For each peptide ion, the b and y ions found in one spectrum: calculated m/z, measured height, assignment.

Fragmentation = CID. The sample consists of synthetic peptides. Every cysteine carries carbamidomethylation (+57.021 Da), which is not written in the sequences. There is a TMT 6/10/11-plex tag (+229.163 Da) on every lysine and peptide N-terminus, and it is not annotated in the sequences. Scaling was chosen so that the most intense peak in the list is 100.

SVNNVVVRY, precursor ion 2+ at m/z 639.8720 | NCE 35
317.202   11.0 "b1"
318.197   1.0 "y5++"
338.182   7.0 "y2"
375.219   1.0 "y6++"
416.271   8.0 "b2"
437.251   6.0 "y3"
530.314   8.0 "b3"
536.319   11.0 "y4"
549.335   100.0 "b8++"
635.388   2.0 "y5"
644.357   20.0 "b4"
743.425   40.0 "b5"
749.430   5.0 "y6"
842.493   42.0 "b6"
863.473   15.0 "y7"
941.562   22.0 "b7"
962.542   19.0 "y8"

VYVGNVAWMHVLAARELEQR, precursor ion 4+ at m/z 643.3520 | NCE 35
303.178   10.0 "y2"
329.239   2.0 "b1"
432.220   5.0 "y3"
441.249   10.0 "y11+++"
451.246   1.0 "y7++"
484.930   4.0 "y12+++"
486.765   2.0 "y8++"
492.302   8.0 "b2"
543.307   15.0 "y9++"
545.304   3.0 "y4"
546.956   16.0 "y13+++"
570.635   8.0 "y14+++"
591.370   13.0 "b3"
592.841   10.0 "y10++"
603.658   6.0 "y15+++"
633.020   4.0 "b15+++"
648.392   6.0 "b4"
660.679   3.0 "y17+++"
661.370   53.0 "y11++"
674.347   2.0 "y5"
676.035   3.0 "b16+++"
693.863   4.0 "b10++"
713.729   4.0 "b17+++"
726.891   52.0 "y12++"
743.397   6.0 "b11++"
748.057   2.0 "y19+++"
756.744   21.0 "b18+++"
762.435   44.0 "b5"
799.939   5.0 "b12++"
819.930   100.0 "y13++"
830.448   1.0 "y6"
835.458   2.0 "b13++"
855.449   71.0 "y14++"
861.503   12.0 "b6"
870.977   1.0 "b14++"
904.983   8.0 "y15++"
932.540   20.0 "b7"
990.515   3.0 "y17++"
1118.620   2.0 "b8"
1249.660   2.0 "b9"

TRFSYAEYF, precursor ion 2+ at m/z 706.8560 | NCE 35
329.150   7.0 "y2"
361.213   1.0 "b4++"
442.745   4.0 "b5++"
478.264   12.0 "b6++"
487.319   3.0 "b2"
529.229   22.0 "y4"
541.751   8.0 "y8++"
542.785   100.0 "b7++"
624.317   57.0 "b8++"
634.387   10.0 "b3"
692.293   1.0 "y5"
721.419   1.0 "b4"
884.483   4.0 "b5"
955.520   8.0 "b6"
1082.494   1.0 "y8"
1084.562   31.0 "b7"
1247.626   4.0 "b8"

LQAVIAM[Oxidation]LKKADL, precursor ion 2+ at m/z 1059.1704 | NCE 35
343.254   4.8 "b1"
471.313   17.7 "b2"
542.350   19.4 "b3"
641.418   35.5 "b4"
675.424   11.3 "y4"
682.423   3.2 "y8++"
721.962   3.2 "b9++"
738.965   1.6 "y9++"
754.502   25.8 "b5"
788.499   1.6 "y10++"
824.018   3.2 "y11++"
825.540   24.2 "b6"
888.047   4.8 "y12++"
900.591   12.9 "b10++"
936.110   22.6 "b11++"
972.575   9.7 "b7"
993.623   100.0 "b12++"
1032.682   14.5 "y5"
1085.659   3.2 "b8"
1145.766   11.3 "y6"
1292.801   6.5 "y7"
1363.838   11.3 "y8"
1442.917   4.8 "b9"
1476.922   8.1 "y9"
1575.991   3.2 "y10"
1647.028   3.2 "y11"
1775.087   3.2 "y12"

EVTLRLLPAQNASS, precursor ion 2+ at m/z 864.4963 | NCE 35
359.213   12.0 "b1"
378.162   2.0 "y4"
458.281   10.0 "b2"
506.221   9.0 "y5"
527.845   9.0 "b7++"
528.793   4.0 "y10++"
559.329   5.0 "b3"
576.371   14.0 "b8++"
577.258   18.0 "y6"
611.890   4.0 "b9++"
635.859   3.0 "y12++"
672.413   5.0 "b4"
674.310   36.0 "y7"
675.919   39.0 "b10++"
685.394   7.0 "y13++"
732.940   88.0 "b11++"
768.459   85.0 "b12++"
787.394   12.0 "y8"
811.975   41.0 "b13++"
828.514   15.0 "b5"
900.479   2.0 "y9"
941.598   11.0 "b6"
1054.682   100.0 "b7"
1056.580   19.0 "y10"
1151.735   2.0 "b8"
1169.664   5.0 "y11"
1222.772   6.0 "b9"
1270.711   8.0 "y12"
1350.831   6.0 "b10"
1369.780   11.0 "y13"

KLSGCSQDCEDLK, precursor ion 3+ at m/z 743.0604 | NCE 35
294.218   1.0 "b1++"
350.760   2.0 "b2++"
376.276   14.0 "y1"
394.276   3.0 "b3++"
422.786   2.0 "b4++"
489.360   47.0 "y2"
502.802   7.0 "b5++"
546.318   7.0 "b6++"
587.428   5.0 "b1"
604.387   16.0 "y3"
610.347   23.0 "b7++"
612.292   1.0 "y8++"
667.861   100.0 "b8++"
700.512   5.0 "b2"
720.818   14.0 "y10++"
733.429   16.0 "y4"
747.876   3.0 "b9++"
787.544   1.0 "b3"
812.397   19.0 "b10++"
820.877   4.0 "y12++"
844.566   2.0 "b4"
869.911   51.0 "b11++"
893.460   28.0 "y5"
926.453   9.0 "b12++"
1004.596   3.0 "b5"
1008.487   13.0 "y6"
1091.628   2.0 "b6"
1136.546   1.0 "y7"
1219.687   1.0 "b7"
1223.578   4.0 "y8"
1334.714   3.0 "b8"
1440.630   2.0 "y10"
1527.662   1.0 "y11"
1640.746   1.0 "y12"

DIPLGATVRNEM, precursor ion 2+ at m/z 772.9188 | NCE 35
345.197   68.0 "b1"
458.281   33.0 "b2"
544.282   1.0 "y10++"
549.245   3.0 "y4"
555.334   6.0 "b3"
576.851   17.0 "b9++"
600.824   7.0 "y11++"
633.872   17.0 "b10++"
648.313   3.0 "y5"
668.418   10.0 "b4"
698.393   46.0 "b11++"
725.440   9.0 "b5"
749.361   6.0 "y6"
796.477   8.0 "b6"
820.398   3.0 "y7"
877.420   13.0 "y8"
897.524   7.0 "b7"
990.504   5.0 "y9"
996.593   5.0 "b8"
1087.556   100.0 "y10"
1200.641   37.0 "y11"